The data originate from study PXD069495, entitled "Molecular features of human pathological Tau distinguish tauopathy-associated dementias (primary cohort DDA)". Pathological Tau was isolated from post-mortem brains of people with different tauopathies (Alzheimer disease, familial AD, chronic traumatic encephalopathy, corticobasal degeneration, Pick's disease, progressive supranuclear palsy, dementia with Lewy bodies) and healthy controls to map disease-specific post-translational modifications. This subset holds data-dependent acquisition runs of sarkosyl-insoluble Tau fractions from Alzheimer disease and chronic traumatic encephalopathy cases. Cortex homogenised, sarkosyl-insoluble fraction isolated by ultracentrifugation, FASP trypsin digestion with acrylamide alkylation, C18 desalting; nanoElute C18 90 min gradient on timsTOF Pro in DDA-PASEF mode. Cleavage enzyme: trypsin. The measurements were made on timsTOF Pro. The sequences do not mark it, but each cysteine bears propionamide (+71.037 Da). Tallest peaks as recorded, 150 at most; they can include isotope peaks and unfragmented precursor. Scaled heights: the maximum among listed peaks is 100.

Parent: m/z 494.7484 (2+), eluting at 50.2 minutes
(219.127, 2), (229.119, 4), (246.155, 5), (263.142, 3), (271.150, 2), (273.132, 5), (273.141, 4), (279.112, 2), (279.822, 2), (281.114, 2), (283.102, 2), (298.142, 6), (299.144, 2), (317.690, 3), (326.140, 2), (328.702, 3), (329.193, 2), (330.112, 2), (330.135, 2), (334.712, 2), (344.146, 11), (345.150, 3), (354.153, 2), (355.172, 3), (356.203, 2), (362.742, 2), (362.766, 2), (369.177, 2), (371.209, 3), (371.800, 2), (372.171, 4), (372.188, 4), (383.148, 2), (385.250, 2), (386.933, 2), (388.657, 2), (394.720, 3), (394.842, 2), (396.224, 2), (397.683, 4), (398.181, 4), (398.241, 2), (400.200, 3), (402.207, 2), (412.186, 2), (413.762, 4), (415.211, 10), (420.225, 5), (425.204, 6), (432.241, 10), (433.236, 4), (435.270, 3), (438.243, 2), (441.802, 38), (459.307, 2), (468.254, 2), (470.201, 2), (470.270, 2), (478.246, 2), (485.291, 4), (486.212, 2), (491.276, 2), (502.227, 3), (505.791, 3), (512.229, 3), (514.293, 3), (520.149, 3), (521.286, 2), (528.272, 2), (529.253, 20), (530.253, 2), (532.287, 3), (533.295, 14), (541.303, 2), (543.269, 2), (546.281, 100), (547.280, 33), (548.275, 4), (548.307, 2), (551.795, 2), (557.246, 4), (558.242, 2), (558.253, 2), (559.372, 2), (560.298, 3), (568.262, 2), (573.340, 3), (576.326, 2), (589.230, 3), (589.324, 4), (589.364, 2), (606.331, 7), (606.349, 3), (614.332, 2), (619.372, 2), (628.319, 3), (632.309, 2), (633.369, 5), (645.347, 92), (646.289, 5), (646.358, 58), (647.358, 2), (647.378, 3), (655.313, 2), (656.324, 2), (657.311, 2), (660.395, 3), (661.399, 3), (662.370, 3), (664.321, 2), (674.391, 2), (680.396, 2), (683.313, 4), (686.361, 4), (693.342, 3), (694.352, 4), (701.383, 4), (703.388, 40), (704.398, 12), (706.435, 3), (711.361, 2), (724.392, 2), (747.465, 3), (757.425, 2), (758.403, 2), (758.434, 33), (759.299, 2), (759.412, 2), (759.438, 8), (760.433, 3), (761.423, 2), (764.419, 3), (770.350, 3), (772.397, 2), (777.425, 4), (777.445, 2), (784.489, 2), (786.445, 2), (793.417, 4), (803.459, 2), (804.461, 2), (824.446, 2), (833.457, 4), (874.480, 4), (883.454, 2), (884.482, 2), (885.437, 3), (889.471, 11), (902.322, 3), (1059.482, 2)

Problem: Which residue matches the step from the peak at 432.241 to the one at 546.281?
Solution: It works out to 114.040, which fits asparagine (N) (residue mass 114.043).

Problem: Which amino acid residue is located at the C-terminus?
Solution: R, arginine.

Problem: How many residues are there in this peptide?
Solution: 8 amino acid residues.

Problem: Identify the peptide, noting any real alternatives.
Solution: DDLVNWAR, almost certain, 99%

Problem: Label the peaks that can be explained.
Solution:
229.119  DL internal
246.155  y2
326.140  b3-H2O
344.146  b3
345.150  b3 isotope
371.209  y6-NH3^2+
400.200  VNW internal
415.211  y3-NH3
425.204  b4-H2O
432.241  y3
528.272  y4-H2O
529.253  y4-NH3
530.253  y4-NH3 isotope
546.281  y4
547.280  y4 isotope
557.246  b5
558.253  b5 isotope
628.319  y5-NH3
645.347  y5
758.434  y6
759.438  y6 isotope

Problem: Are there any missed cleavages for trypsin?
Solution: It has none.

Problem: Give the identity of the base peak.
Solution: m/z: 546.281 | Ion: y4 | Description: the last 4 residues (NWAR), charge 1+